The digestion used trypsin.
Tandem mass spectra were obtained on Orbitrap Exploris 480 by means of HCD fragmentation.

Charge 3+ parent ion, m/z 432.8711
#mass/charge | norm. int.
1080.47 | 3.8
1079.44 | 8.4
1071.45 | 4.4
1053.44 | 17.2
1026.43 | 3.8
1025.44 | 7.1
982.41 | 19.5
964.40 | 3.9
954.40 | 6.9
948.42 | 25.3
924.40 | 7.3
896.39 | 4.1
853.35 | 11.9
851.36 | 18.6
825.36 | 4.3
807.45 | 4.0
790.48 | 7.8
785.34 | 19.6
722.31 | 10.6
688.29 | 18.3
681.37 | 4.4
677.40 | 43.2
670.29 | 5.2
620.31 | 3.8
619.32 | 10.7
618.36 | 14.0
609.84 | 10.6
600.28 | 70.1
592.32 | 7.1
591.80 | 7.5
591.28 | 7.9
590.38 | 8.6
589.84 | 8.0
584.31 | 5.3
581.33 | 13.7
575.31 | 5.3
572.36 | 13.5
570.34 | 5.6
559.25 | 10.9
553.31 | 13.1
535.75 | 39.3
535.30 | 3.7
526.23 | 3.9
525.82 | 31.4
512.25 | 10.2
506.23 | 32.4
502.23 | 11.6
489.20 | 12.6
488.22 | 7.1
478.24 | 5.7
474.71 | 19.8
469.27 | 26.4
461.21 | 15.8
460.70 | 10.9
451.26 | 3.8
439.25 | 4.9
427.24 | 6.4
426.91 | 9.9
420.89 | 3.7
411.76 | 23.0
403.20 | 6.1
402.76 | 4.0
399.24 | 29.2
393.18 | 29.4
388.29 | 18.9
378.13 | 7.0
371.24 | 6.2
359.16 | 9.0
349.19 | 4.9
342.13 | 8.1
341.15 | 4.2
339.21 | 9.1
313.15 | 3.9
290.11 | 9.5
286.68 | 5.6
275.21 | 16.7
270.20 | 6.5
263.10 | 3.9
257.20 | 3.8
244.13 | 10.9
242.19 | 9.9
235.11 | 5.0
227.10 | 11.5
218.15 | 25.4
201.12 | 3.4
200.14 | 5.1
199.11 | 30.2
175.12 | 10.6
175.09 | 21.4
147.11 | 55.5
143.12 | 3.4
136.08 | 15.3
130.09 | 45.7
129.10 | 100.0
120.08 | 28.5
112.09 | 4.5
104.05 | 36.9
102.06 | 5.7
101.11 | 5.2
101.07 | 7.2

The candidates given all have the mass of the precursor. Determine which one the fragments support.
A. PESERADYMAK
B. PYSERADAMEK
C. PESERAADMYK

(A)

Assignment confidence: 99%
Assignments: {"y1": 147.11, "y2": 218.15, "y3": 349.19, "y4": 512.25, "y9 2+": 535.75, "y10 2+": 600.28, "b2": 227.10, "b7": 785.34, "b7 2+": 393.18, "b8": 948.42, "b8 2+": 474.71, "b9": 1079.44, "y1-H2O": 129.10, "y1-NH3": 130.09, "y2-H2O": 200.14, "y2-NH3": 201.12, "a2": 199.11, "internal ESER": 502.23, "Imm-K": 101.11, "Imm-E": 102.06, "Imm-M": 104.05, "Imm-R-NH3": 112.09, "Imm-Y": 136.08}